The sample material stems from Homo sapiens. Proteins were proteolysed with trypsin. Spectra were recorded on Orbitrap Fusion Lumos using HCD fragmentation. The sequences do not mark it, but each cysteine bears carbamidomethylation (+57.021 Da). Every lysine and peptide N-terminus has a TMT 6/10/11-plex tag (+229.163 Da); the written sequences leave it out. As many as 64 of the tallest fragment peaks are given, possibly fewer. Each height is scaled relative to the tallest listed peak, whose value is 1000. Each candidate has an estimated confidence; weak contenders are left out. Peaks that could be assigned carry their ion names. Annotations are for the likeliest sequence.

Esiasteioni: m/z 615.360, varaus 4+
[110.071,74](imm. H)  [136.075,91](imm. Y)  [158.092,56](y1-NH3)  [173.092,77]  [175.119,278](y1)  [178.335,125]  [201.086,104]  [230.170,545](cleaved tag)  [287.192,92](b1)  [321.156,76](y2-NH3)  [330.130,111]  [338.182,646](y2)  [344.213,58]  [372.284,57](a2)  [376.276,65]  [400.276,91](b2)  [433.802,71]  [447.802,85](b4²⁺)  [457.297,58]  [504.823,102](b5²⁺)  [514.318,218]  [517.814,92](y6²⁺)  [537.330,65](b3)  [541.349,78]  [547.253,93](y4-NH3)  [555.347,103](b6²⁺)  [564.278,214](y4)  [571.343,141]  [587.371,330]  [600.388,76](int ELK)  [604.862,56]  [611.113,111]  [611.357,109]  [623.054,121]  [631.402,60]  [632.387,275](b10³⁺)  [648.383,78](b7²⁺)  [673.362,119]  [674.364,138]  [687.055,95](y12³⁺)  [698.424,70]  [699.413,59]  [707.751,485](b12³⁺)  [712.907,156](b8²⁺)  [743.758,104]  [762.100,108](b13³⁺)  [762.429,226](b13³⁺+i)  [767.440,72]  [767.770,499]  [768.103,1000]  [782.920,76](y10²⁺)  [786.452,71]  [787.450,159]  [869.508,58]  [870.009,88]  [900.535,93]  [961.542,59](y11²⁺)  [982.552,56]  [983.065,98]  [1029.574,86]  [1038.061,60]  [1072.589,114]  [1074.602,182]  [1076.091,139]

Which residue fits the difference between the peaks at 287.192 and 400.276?
That is a gap of 113.084, so it matches leucine or isoleucine (L/I) (residue mass 113.084).

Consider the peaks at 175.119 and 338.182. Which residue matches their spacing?
A residue mass of 163.063, that of tyrosine (Y), matches the observed gap of 163.063.

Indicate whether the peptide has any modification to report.
No, nothing to report.

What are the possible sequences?
GIHKNTWELKPEYR
Match probability: 0.99